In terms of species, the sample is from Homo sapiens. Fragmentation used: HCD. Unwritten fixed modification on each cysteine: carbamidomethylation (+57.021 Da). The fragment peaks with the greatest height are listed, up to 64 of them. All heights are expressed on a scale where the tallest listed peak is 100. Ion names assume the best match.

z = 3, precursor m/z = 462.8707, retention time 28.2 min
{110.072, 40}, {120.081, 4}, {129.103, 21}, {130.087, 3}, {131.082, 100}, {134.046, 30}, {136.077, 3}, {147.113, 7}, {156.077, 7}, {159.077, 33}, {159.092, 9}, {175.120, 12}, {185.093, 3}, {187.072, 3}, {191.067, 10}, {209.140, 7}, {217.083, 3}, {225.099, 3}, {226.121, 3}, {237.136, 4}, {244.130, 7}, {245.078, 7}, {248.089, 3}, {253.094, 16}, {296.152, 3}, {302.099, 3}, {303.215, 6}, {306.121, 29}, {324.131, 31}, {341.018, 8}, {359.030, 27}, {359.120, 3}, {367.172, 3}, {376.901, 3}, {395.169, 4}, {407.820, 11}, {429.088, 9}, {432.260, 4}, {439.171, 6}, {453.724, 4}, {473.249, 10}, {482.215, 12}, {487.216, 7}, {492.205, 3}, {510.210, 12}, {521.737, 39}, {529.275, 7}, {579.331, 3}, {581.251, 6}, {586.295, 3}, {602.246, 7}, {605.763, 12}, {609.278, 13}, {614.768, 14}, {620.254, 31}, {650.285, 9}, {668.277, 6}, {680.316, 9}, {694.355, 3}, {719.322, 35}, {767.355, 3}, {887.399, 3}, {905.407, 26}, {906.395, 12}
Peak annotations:
134.05,y1
191.07,y2
248.09,y3
620.25,y6
719.32,y7
905.41,y8
521.74,y9++
614.77,y11++
650.29,y12++
159.08,b2
668.28,b6
767.36,b7
359.12,y4-H2O
602.25,y6-H2O
887.40,y8-H2O
605.76,y11-H2O++
131.08,a2
187.07,internal AD
217.08,internal DE-CO
225.10,internal DH-CO
244.13,internal KD
245.08,internal DE
253.09,internal DH
302.10,internal DEG
324.13,internal ADH
395.17,internal AADH
439.17,internal DHW
510.21,internal ADHW
110.07,immonium H
159.09,immonium W
Putative IDs:
1. SAADHWVKDEGGD (99%)
PTMs: none
Precursor error: +4.0 ppm
Explained intensity: 65%
From protein: WD repeat and FYVE domain-containing protein 3 (WDFY3, Q8IZQ1)
Position in protein: 3446-3458
Organism: Homo sapiens
Observed mass: 1385.590 Da